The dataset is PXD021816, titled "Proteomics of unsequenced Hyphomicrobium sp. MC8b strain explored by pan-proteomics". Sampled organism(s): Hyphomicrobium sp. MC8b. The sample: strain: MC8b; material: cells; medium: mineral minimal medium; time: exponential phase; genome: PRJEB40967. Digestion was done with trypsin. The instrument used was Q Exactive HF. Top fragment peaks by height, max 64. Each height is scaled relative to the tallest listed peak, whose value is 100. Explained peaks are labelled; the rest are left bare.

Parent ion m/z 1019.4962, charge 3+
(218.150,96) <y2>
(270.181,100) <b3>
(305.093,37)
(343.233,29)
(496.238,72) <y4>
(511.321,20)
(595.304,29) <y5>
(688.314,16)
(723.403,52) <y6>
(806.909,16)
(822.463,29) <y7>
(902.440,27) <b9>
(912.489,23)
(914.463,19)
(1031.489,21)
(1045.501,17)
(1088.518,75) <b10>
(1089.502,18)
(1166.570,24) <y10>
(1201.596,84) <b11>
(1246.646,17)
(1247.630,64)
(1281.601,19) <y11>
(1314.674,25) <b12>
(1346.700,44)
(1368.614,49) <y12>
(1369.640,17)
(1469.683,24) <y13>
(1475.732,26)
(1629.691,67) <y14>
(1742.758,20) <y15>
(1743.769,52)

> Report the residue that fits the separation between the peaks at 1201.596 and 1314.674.
A difference of 113.078 is observed; it matches leucine or isoleucine (L/I), residue mass 113.084.

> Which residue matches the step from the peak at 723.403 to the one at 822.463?
The spacing comes out at 99.060. That corresponds to valine (V), residue mass 99.068.

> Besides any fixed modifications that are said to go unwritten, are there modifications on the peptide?
Yes. Reportable: carbamidomethylation on C14.

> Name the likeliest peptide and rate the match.
GIVMSNDGKWIIIC[+57.0215]TSDDNDVKVYDAK, probability 99%